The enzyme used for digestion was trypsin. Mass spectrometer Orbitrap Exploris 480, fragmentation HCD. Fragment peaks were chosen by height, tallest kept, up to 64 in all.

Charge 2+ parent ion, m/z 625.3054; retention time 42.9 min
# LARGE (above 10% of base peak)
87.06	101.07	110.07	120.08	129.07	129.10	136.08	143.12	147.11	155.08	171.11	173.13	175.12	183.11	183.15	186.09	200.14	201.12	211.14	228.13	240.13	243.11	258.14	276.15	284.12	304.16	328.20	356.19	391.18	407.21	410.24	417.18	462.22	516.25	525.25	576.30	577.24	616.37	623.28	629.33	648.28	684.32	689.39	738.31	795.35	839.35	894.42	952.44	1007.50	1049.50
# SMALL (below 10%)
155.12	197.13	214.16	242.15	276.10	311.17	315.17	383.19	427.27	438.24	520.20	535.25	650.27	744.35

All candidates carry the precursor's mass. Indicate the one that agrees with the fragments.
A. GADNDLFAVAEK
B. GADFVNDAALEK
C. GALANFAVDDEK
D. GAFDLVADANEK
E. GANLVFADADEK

Final answer: E, GANLVFADADEK. Matched b and y ions per candidate: 3 for A, 3 for B, 5 for C, 3 for D and 12 for E.

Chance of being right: 99%
Peak assignments: 87.06 N immonium, 101.07 a_2+, 120.08 F immonium, 129.07 b_2+, 129.10 y_1-H2O+, 147.11 y_1+, 243.11 b_3+, 258.14 y_2-H2O+, 276.15 y_2+, 328.20 a_4+, 356.19 b_4+, 391.18 y_3+, 438.24 b_5-NH3+, 462.22 y_4+, 577.24 y_5+, 648.28 y_6+, 795.35 y_7+, 894.42 y_8+, 1007.50 y_9+
Probably mixed in: SLPITDTDMTR (2+), giving 175.12 y_1+, 201.12 b_2+, 407.21 y_3+, 623.28 y_5+, 738.31 y_6+, 839.35 y_7+, 952.44 y_8+, 1049.50 y_9+